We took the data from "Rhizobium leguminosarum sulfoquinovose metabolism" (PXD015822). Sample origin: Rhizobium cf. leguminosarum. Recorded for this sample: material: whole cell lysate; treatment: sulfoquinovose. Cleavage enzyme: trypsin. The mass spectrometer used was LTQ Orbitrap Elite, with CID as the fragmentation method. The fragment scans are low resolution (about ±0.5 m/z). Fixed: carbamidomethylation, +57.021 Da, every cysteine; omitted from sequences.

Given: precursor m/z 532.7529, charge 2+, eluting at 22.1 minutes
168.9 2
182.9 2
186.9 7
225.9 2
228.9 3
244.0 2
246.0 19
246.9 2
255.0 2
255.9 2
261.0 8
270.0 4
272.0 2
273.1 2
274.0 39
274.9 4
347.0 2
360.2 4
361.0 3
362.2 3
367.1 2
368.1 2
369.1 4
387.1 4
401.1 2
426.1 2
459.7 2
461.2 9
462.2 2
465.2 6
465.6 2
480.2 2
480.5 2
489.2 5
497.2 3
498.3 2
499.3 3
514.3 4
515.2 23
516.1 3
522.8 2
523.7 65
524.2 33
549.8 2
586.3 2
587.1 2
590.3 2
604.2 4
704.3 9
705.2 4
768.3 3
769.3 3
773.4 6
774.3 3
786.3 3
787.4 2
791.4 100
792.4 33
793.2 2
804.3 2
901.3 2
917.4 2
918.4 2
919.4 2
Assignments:
261.0 y2 +NK
360.2 y3 +V
461.2 y4 +T
590.3 y5 +E
704.3 y6 +N
791.4 y7 +S
489.2 y8^2 +W
274.0 b2 +SW
361.0 b3 +S
604.2 b5 +NE
705.2 b6 +T
804.3 b7 +V
244.0 y2-NH3
773.4 y7-H2O
786.3 b7-H2O
901.3 b8-NH3
246.0 a2
523.7 precursor-H2O^2
462.2 y4 M+1
792.4 y7 M+1
Best match: SWSNETVNK, probability 99%
Elemental formula: C45H69N13O17 | Precursor error: -2.1 ppm | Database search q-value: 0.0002 | Observed mass: 1063.491 Da